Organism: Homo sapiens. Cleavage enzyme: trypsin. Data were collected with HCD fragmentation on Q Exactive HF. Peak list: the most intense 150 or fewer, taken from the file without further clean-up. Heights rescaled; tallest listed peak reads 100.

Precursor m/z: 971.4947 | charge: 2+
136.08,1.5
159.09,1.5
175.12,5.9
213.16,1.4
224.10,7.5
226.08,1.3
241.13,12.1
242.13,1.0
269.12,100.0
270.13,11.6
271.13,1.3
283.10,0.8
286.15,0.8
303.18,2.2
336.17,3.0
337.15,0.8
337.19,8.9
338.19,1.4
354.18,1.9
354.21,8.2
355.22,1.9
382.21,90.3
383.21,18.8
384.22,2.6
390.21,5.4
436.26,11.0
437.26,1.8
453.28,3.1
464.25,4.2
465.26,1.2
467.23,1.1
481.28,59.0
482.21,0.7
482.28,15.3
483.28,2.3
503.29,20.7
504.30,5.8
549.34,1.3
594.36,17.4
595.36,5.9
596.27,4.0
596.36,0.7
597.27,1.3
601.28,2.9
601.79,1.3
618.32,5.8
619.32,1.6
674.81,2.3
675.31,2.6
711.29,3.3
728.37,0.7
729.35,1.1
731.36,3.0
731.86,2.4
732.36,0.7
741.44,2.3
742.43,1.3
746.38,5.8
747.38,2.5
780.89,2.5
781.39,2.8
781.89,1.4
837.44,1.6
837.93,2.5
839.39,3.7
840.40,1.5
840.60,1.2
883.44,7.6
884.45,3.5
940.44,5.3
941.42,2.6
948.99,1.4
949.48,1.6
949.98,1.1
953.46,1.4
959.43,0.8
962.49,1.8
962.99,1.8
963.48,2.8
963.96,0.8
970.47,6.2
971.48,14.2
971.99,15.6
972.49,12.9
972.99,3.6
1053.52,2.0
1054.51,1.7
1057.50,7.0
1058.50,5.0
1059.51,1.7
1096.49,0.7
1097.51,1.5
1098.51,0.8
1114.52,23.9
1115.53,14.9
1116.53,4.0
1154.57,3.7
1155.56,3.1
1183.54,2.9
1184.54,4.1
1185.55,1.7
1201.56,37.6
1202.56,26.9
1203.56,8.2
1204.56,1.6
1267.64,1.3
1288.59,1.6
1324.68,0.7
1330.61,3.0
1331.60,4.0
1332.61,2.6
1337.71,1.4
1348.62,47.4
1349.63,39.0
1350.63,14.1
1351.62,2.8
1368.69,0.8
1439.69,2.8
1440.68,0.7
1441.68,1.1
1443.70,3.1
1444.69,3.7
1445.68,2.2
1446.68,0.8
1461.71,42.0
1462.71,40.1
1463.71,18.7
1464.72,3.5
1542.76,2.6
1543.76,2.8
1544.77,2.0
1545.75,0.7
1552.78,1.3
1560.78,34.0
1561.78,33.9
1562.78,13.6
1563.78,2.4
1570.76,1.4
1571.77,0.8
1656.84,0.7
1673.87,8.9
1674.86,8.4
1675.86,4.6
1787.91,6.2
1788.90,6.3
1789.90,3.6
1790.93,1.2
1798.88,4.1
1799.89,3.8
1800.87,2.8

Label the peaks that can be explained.
y1+ at 175.12; int. IV at 213.16; a2+ at 241.13; a2+ iso1 at 242.13; b2+ at 269.12; b2+ iso1 at 270.13; b2+ iso2 at 271.13; y2-NH3+ at 286.15; y2+ at 303.18; a3+ at 354.21; a3+ iso1 at 355.22; b3+ at 382.21; b3+ iso1 at 383.21; b3+ iso2 at 384.22; y3+ at 390.21; a4+ at 453.28; b4-NH3+ at 464.25; b4-NH3+ iso1 at 465.26; b4+ at 481.28; b4+ iso1 at 482.28; b4+ iso2 at 483.28; y4+ at 503.29; y4+ iso1 at 504.30; b5+ at 594.36; b5+ iso1 at 595.36; y11++ at 601.28; y11++ iso1 at 601.79; y5+ at 618.32; y5+ iso1 at 619.32; y12++ at 674.81; y12++ iso1 at 675.31; y6-H2O+ at 728.37; y6-NH3+ at 729.35; y13++ at 731.36; y13++ iso1 at 731.86; y13++ iso2 at 732.36; y6+ at 746.38; y6+ iso1 at 747.38; y14++ at 780.89; y14++ iso1 at 781.39; y14++ iso2 at 781.89; y15++ at 837.44; y15++ iso1 at 837.93; y7+ at 883.44; y7+ iso1 at 884.45; precursor-H2O++ at 962.49; precursor-H2O++ iso1 at 962.99; y9+ at 1057.50; y9+ iso1 at 1058.50; y9+ iso2 at 1059.51; y10-NH3+ at 1097.51; y10-NH3+ iso1 at 1098.51; y10+ at 1114.52; y10+ iso1 at 1115.53; y10+ iso2 at 1116.53; y11-H2O+ at 1183.54; y11-H2O+ iso1 at 1184.54; y11-H2O+ iso2 at 1185.55; y11+ at 1201.56; y11+ iso1 at 1202.56; y11+ iso2 at 1203.56; y11+ iso3 at 1204.56; y12-H2O+ at 1330.61; y12-NH3+ at 1331.60; y12-NH3+ iso1 at 1332.61; y12+ at 1348.62; y12+ iso1 at 1349.63; y12+ iso2 at 1350.63; b13+ at 1439.69; b13+ iso1 at 1440.68; b13+ iso2 at 1441.68; y13-H2O+ at 1443.70; y13-NH3+ at 1444.69; y13+ at 1461.71; y13+ iso1 at 1462.71; y13+ iso2 at 1463.71; y13+ iso3 at 1464.72; y14-H2O+ at 1542.76; y14-NH3+ at 1543.76; y14-NH3+ iso1 at 1544.77; b14+ at 1552.78; y14+ at 1560.78; y14+ iso1 at 1561.78; y14+ iso2 at 1562.78; y14+ iso3 at 1563.78; y15-NH3+ at 1656.84; y15+ at 1673.87; y15+ iso1 at 1674.86; y15+ iso2 at 1675.86; y16+ at 1787.91; y16+ iso1 at 1788.90; y16+ iso2 at 1789.90

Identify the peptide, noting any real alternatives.
* (cam)-PNIVLFSGSSHQDLSQR - fairly high

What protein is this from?
Ribose-phosphate pyrophosphokinase 2 (PRPS2, P11908), residues 2 to 18.